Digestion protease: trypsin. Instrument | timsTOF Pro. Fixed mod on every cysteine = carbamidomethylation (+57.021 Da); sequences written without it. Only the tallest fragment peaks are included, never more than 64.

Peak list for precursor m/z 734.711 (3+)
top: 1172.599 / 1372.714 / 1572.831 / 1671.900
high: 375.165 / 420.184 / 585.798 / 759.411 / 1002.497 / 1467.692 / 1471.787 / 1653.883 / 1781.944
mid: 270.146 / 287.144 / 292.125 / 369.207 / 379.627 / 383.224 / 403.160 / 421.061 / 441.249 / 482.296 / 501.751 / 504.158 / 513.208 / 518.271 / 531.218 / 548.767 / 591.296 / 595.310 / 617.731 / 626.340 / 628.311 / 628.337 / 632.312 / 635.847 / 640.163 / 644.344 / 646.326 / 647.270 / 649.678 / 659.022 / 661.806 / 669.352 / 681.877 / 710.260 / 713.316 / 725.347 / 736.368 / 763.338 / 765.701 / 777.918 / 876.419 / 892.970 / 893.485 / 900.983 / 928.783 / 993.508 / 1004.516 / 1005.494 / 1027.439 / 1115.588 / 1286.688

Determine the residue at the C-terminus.
K = lysine.

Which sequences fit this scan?
  (pyro)-QGAYQVTVSIGLDQIQHSFK 99%

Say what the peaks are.
y12 (1372.71), y10 (1172.60), y15 (1671.90), y14 (1572.83), a4 (375.17), y13 (1471.79), y8 (1002.50), y6 (759.41), y15-H2O (1653.88), GAYQ internal (420.18), y16-H2O (1781.94), y14-H2O²⁺ (777.92), b4 (403.16), b5 (531.22), y4 (518.27), y5 (646.33), y5-H2O (628.31), y8²⁺ (501.75), b5-H2O (513.21), b7-H2O (713.32), y9 (1115.59)